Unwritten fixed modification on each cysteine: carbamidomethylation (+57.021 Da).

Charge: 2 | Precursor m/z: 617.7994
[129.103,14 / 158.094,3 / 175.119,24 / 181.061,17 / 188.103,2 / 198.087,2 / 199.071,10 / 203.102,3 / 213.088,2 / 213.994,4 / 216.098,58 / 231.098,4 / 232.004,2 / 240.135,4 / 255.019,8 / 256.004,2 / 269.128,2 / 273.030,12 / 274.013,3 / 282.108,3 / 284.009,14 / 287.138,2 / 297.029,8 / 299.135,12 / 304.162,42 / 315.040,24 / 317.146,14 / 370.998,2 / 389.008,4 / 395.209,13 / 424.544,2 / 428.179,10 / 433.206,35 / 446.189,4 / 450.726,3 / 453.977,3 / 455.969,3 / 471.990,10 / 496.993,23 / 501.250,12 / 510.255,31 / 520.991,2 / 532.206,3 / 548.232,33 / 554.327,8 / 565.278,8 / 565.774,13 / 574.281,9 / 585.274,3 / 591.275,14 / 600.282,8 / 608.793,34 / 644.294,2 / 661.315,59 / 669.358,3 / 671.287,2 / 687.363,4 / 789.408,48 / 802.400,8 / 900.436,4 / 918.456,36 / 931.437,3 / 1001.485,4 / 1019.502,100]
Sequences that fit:
1. SQTEKLDEER | secure, 99%
Formula: C49H83N15O22 | Explained intensity: 76% | Cleavages seen: 8 of 9 | Protein match: Rab11 family-interacting protein 4 (RAB11FIP4, Q86YS3) | Location: 445-454 | Measured neutral mass: 1233.584 Da
Identified fragments: 175.119 -> y1+, 304.162 -> y2+, 433.206 -> y3+, 548.232 -> y4+, 661.315 -> y5+, 789.408 -> y6+, 395.209 -> y6++, 918.456 -> y7+, 1019.502 -> y8+, 510.255 -> y8++, 216.098 -> b2+, 317.146 -> b3+, 446.189 -> b4+, 574.281 -> b5+, 687.363 -> b6+, 802.400 -> b7+, 931.437 -> b8+, 158.094 -> y1-NH3+, 287.138 -> y2-NH3+, 644.294 -> y5-NH3+, 900.436 -> y7-H2O+, 450.726 -> y7-H2O++, 1001.485 -> y8-H2O+, 501.250 -> y8-H2O++, 565.278 -> y9-H2O++, 565.774 -> y9-NH3++, 198.087 -> b2-H2O+, 199.071 -> b2-NH3+, 299.135 -> b3-H2O+, 428.179 -> b4-H2O+, 669.358 -> b6-H2O+, 188.103 -> a2+, 608.793 -> precursor-H2O++, 203.102 -> internal TE-CO, 213.088 -> internal TE-H2O, 231.098 -> internal TE

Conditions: This sample is of Homo sapiens origin. Enzyme: trypsin. The fragmentation method was HCD.